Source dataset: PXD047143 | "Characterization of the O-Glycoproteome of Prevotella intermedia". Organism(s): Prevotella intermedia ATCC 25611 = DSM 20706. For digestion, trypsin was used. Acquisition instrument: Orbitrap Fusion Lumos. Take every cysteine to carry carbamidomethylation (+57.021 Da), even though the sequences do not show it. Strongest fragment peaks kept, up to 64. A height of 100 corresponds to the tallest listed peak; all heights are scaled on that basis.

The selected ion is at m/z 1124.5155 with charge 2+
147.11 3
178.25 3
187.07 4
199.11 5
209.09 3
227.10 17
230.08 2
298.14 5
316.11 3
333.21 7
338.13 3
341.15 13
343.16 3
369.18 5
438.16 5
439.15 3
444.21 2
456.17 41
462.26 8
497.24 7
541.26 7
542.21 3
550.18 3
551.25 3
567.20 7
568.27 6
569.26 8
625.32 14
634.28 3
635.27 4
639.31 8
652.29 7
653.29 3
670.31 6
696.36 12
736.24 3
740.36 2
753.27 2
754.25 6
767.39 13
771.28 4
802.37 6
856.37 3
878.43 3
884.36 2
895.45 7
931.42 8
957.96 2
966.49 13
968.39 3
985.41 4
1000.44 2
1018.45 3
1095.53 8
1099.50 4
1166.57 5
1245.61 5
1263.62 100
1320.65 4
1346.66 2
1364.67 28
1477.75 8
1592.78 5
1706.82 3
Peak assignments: [(147.11, "y1+"), (333.21, "y3+"), (462.26, "y4+"), (625.32, "y5+"), (696.36, "y6+"), (767.39, "y7+"), (895.45, "y8+"), (966.49, "y9+"), (1095.53, "y10+"), (1166.57, "y11+"), (1263.62, "y12+"), (1364.67, "y13+"), (1477.75, "y14+"), (1592.78, "y15+"), (1706.82, "y16+"), (187.07, "b2+"), (316.11, "b3+"), (542.21, "b5+"), (771.28, "b7+"), (884.36, "b8+"), (985.41, "b9+"), (878.43, "y8-NH3+"), (1245.61, "y12-H2O+"), (1346.66, "y13-H2O+"), (957.96, "y18-H2O++"), (753.27, "b7-H2O+"), (754.25, "b7-NH3+"), (968.39, "b9-NH3+"), (856.37, "a8+"), (199.11, "TP internal"), (209.09, "EP-H2O internal"), (227.10, "EP internal"), (230.08, "ND internal"), (298.14, "PAE internal"), (341.15, "PEN internal"), (343.16, "NDL internal"), (369.18, "PAEA internal"), (444.21, "NDLT internal"), (456.17, "PEND internal"), (497.24, "PAEAQ internal"), (568.27, "PAEAQA internal"), (569.26, "PENDL internal"), (670.31, "PENDLT internal")]
Matches:
1) ADEPENDLTPAEAQAAYESVK - 0.99
Mods: none
Molecular formula: C95H146N24O39
Calculated monoisotopic mass: 2247.0179 Da
Precursor error: -0.6 ppm
Intensity explained: 82%
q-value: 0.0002
Precursor neutral mass: 2247.016 Da
Residues the ladder does not order: A1-D2, P4-E5, S19-V20